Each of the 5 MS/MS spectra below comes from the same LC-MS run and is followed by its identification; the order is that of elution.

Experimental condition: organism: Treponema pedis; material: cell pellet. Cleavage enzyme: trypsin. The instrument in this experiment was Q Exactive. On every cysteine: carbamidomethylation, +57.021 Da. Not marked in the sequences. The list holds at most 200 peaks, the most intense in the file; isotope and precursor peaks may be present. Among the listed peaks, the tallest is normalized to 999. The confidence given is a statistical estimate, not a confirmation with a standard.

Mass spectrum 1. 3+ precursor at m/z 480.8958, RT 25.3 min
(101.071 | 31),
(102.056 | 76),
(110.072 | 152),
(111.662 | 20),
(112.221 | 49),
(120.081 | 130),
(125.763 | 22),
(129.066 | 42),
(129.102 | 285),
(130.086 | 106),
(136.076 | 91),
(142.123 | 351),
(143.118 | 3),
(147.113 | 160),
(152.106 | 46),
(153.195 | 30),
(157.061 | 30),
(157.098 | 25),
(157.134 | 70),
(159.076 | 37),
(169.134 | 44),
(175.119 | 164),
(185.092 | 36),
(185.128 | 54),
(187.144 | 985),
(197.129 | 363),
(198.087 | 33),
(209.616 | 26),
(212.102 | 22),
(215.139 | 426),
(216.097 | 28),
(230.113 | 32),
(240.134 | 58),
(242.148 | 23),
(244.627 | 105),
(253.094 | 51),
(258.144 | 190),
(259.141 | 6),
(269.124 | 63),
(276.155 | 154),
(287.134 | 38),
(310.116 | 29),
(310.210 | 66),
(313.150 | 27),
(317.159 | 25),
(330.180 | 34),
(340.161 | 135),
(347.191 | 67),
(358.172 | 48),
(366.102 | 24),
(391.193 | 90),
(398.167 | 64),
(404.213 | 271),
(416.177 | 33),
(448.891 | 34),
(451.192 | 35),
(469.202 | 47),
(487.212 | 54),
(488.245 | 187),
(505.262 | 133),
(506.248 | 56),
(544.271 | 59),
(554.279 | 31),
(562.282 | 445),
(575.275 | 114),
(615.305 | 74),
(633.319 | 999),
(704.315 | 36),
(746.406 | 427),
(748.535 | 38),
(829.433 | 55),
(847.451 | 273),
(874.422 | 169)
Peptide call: NSLDHGIESPSER
Probability correct: 0.90
Theoretical neutral mass: 1439.6641 Da
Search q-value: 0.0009
Interpreted peaks:
ion	m/z
imm(E)	102.056
imm(H)	110.072
y1+	175.119
y4++	244.627
y2-NH3+	287.134
y3+	391.193
y4+	488.245
y9++	506.248
y5+	575.275
y6+	704.315
y8+	874.422
Likely interfering peptide: ITIAGTGAEK (2+, m/z 480.77): y1+ 147.113, b2+ 215.139, y2+ 276.155, y3+ 347.191, y4+ 404.213, y5+ 505.262, y6+ 562.282, y7+ 633.319, y8+ 746.406, y9+ 847.451

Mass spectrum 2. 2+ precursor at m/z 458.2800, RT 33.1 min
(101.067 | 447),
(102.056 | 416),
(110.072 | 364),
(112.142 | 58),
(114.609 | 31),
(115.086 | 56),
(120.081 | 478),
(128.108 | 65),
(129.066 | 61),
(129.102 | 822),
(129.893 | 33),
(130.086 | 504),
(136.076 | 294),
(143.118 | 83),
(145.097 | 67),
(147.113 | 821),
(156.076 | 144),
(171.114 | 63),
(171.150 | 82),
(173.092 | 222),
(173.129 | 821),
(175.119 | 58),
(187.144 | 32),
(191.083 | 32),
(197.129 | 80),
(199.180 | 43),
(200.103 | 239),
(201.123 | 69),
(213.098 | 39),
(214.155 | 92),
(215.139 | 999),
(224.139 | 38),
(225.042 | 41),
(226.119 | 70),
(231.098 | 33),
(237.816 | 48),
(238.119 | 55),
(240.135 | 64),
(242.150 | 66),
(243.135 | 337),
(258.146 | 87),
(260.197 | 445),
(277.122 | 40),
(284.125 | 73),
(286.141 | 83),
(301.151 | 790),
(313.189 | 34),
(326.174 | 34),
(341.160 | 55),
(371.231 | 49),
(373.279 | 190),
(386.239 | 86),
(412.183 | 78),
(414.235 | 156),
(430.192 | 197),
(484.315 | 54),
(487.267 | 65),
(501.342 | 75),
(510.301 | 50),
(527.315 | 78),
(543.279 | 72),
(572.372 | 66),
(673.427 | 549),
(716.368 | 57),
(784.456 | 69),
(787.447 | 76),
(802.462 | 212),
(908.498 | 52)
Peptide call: LETAQILK
Probability correct: 0.99
Theoretical neutral mass: 914.5437 Da
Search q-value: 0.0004
Interpreted peaks:
ion	m/z
imm(E)	102.056
y1-H2O+	129.102
y1-NH3+	130.086
y1+	147.113
a2+	215.139
b2+	243.135
y2+	260.197
internal-TAQ	301.151
internal-AQI	313.189
b3-H2O+	326.174
y3+	373.279
internal-TAQI	414.235
internal-ETAQ	430.192
y4-NH3+	484.315
y4+	501.342
b5+	543.279
y5+	572.372
y6+	673.427
y7-H2O+	784.456
y7+	802.462

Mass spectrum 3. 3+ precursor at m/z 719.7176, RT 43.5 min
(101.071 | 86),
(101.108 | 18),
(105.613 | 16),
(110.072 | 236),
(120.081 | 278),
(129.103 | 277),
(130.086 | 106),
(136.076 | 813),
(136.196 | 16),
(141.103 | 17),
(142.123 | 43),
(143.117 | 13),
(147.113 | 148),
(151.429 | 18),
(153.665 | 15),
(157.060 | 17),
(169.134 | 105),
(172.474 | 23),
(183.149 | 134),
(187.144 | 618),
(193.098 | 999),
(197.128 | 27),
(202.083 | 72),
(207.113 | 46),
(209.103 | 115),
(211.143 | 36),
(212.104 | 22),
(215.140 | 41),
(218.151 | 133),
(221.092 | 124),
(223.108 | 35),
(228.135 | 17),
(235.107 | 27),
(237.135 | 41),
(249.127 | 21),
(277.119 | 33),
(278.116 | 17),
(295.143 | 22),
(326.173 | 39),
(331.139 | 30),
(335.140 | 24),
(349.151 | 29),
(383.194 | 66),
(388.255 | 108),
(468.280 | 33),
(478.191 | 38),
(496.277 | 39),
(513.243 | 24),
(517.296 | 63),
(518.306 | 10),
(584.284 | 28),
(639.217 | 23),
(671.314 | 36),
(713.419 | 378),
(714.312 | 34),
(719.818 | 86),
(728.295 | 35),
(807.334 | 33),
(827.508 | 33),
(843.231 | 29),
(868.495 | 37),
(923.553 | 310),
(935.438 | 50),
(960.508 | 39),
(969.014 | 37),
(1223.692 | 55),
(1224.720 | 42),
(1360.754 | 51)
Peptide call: GYNSFEVHATKPLPVEGIAK
Probability correct: 0.90
Theoretical neutral mass: 2156.1266 Da
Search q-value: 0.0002
Interpreted peaks:
ion	m/z
imm(K)	101.108
imm(H)	110.072
imm(F)	120.081
y1-H2O+	129.103
y1-NH3+	130.086
imm(Y)	136.076
y1+	147.113
internal-PV-CO	169.134
internal-PL-CO	183.149
a2+	193.098
internal-PV	197.128
internal-NS	202.083
internal-SF-CO	207.113
internal-HA	209.103
internal-PL	211.143
y2+	218.151
b2+	221.092
internal-SF	235.107
internal-VH	237.135
internal-FE	277.119
internal-YN	278.116
internal-PVE	326.173
internal-NSF-H2O	331.139
b3+	335.140
internal-NSF	349.151
internal-PVEG	383.194
y4+	388.255
internal-NSFE	478.191
internal-PVEGI	496.277
internal-FEVH	513.243
y5+	517.296
y7+	713.419
y16++	868.495
y9+	923.553
y18-NH3++	960.508
y18++	969.014

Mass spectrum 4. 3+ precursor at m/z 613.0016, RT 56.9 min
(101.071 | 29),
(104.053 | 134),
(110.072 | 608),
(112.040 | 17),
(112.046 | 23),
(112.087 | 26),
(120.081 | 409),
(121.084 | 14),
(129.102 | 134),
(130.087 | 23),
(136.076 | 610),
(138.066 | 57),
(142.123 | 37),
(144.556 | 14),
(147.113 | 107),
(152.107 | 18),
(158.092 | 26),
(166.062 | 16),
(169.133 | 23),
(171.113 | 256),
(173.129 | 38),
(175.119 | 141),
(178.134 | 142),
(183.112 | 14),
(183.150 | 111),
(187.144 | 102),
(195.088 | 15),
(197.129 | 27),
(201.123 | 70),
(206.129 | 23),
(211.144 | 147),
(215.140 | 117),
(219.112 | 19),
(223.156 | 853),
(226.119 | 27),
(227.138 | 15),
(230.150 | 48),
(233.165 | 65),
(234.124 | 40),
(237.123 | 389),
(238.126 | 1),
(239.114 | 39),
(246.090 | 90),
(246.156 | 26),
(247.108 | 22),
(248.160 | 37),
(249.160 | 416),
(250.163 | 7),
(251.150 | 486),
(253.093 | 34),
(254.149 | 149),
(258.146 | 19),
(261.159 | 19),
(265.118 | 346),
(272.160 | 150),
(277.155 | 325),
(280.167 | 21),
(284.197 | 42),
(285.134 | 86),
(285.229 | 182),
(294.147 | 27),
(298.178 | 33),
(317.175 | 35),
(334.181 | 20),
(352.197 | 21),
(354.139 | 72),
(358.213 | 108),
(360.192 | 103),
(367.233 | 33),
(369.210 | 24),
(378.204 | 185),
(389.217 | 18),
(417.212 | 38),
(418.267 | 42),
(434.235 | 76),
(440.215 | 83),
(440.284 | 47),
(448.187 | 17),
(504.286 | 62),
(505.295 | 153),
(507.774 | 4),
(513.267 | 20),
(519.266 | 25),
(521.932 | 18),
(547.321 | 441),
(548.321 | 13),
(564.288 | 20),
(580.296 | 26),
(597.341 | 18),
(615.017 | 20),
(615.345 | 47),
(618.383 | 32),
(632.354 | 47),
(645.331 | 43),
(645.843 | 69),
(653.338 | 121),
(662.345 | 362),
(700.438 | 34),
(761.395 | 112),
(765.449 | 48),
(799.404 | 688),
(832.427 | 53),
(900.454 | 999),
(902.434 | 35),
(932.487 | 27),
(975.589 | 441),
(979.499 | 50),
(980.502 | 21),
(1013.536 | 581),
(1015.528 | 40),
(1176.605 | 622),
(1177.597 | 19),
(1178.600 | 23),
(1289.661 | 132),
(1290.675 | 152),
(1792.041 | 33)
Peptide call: LGLTYLYITHDLSTAR
Probability correct: 0.99
Theoretical neutral mass: 1835.9781 Da
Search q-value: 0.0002
Interpreted peaks:
ion	m/z
imm(H)	110.072
imm(R-NH3)	112.087
imm(Y)	136.076
y1-NH3+	158.092
b2+	171.113
internal-LS-CO	173.129
y1+	175.119
internal-LS-H2O	183.112
internal-LT-CO	187.144
internal-LT-H2O	197.129
internal-LS	201.123
internal-LT	215.140
internal-TY-CO	237.123
internal-TY-CO iso1	238.126
internal-TH	239.114
y2+	246.156
internal-TY-H2O	247.108
internal-YL-CO	249.160
internal-YL-CO iso1	250.163
internal-HD	253.093
internal-GLT-H2O	254.149
internal-TY	265.118
internal-GLT	272.160
internal-YL	277.155
b3+	284.197
internal-ITH	352.197
internal-THD	354.139
internal-LTY-H2O	360.192
b4-H2O+	367.233
internal-LTY	378.204
y4-NH3+	417.212
y4+	434.235
internal-YLY	440.215
y5+	547.321
y5+ iso1	548.321
y10-NH3++	580.296
b11++	645.843
y6+	662.345
y7+	799.404
y8+	900.454
y9+	1013.536
y10+	1176.605
b11+	1290.675
Likely interfering peptide: HLPLFLSGLTK (2+, m/z 613.37): y1+ 147.113, y2+ 248.160, b2+ 251.150, y4+ 418.267, y5+ 505.295, y6+ 618.383, y7+ 765.449, y9+ 975.589

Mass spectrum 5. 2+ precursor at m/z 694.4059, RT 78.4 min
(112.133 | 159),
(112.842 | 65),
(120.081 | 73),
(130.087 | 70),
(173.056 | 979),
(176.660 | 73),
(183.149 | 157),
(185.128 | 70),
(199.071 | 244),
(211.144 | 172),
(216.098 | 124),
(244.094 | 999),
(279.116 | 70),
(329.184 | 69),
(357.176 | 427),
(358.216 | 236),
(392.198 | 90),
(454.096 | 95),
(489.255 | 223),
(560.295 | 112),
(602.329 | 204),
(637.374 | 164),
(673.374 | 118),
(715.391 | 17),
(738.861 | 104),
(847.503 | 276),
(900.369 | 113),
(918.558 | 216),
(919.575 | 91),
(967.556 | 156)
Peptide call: DGAIIAPIFMLVK
Probability correct: 0.99
Theoretical neutral mass: 1386.7945 Da
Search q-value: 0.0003
Interpreted peaks:
ion	m/z
imm(F)	120.081
y1-NH3+	130.087
b2+	173.056
internal-PI-CO	183.149
internal-AI	185.128
internal-PI	211.144
a3+	216.098
b3+	244.094
internal-FM	279.116
a4+	329.184
b4+	357.176
internal-PIF	358.216
internal-IFM	392.198
internal-PIFM	489.255
y5+	637.374
y7+	847.503
y8+	918.558